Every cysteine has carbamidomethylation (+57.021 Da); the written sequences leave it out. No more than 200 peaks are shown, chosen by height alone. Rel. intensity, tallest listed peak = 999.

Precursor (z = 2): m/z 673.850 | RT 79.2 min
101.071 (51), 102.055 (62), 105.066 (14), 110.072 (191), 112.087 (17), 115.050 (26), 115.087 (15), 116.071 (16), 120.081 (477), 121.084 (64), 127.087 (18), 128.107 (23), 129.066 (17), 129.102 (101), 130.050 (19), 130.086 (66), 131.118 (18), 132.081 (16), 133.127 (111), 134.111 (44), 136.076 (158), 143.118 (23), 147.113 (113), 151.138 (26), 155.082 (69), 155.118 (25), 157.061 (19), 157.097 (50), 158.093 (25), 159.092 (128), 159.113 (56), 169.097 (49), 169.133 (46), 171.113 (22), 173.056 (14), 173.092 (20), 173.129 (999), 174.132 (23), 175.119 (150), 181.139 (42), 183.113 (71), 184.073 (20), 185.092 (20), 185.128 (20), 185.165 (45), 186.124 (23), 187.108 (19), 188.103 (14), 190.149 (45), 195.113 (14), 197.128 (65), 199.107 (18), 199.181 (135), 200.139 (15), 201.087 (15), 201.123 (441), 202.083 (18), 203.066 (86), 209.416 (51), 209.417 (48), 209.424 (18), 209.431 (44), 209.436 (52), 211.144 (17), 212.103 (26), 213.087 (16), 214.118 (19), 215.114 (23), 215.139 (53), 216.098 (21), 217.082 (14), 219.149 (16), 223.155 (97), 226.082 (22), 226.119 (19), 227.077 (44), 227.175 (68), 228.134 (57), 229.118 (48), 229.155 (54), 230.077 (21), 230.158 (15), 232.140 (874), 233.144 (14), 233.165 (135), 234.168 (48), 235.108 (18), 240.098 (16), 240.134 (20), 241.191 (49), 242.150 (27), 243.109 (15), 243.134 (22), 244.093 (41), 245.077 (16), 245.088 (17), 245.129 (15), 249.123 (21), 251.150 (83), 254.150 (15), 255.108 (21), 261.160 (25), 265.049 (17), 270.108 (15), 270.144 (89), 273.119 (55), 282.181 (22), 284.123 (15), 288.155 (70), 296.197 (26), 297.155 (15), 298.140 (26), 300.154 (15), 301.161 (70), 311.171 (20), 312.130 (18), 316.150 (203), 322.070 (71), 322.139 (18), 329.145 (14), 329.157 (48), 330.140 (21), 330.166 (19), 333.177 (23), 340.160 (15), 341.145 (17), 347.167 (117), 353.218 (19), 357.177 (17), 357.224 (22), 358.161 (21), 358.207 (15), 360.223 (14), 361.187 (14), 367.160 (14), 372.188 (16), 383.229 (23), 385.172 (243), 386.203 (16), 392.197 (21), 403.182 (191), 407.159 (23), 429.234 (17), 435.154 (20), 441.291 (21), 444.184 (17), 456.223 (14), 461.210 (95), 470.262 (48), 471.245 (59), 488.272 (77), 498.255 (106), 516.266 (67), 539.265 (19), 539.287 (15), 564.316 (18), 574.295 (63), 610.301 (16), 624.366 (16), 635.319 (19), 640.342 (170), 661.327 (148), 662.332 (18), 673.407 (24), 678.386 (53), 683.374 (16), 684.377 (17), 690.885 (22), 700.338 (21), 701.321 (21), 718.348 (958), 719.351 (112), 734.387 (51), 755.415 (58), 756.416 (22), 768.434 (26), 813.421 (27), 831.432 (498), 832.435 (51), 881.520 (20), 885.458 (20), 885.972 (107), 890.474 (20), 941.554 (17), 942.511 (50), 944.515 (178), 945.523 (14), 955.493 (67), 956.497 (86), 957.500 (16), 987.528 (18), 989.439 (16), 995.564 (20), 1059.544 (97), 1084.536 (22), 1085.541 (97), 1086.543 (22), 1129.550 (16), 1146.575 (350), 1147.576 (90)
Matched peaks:
175.12  y1
232.14  y2
347.17  y3
461.21  y4
574.30  y5
661.33  y6
718.35  y7
831.43  y8
944.52  y9
1059.54  y10
1146.58  y11
201.12  b2
288.16  b3
403.18  b4
516.27  b5
158.09  y1-NH3
215.11  y2-NH3
329.16  y3-H2O
330.14  y3-NH3
444.18  y4-NH3
700.34  y7-H2O
701.32  y7-NH3
813.42  y8-H2O
1129.55  y11-NH3
183.11  b2-H2O
270.14  b3-H2O
385.17  b4-H2O
498.26  b5-H2O
173.13  a2
488.27  a5
143.12  internal-IG-CO
171.11  internal-IG
173.06  internal-N[+0.9840]G
199.18  internal-LI-CO
200.14  internal-LN-CO
202.08  internal-NN[+0.9840]-CO
203.07  internal-SD
227.18  internal-LI
228.13  internal-LN
229.12  internal-DL
230.08  internal-NN[+0.9840]
298.14  internal-ISD-H2O
316.15  internal-ISD
372.19  internal-GSLN
429.23  internal-ISDL
112.09  immonium R-NH3
174.13  a2 iso1
233.14  y2 iso1
662.33  y6 iso1
719.35  y7 iso1
832.44  y8 iso1
945.52  y9 iso1
1147.58  y11 iso1
What it could be:
#1 SISDLIGSLNN[+0.9840]GR (confidence 99%)
Bond coverage: 11 of 12
From protein: DNA repair endonuclease XPF (ERCC4, Q92889)
Location: 728-740
Organism: Homo sapiens
Measured neutral mass: 1345.685 Da
Stretches of unproven order: S1-I2

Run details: In terms of species, the sample is from Homo sapiens. Digestion enzyme: trypsin. Spectra were acquired by HCD fragmentation.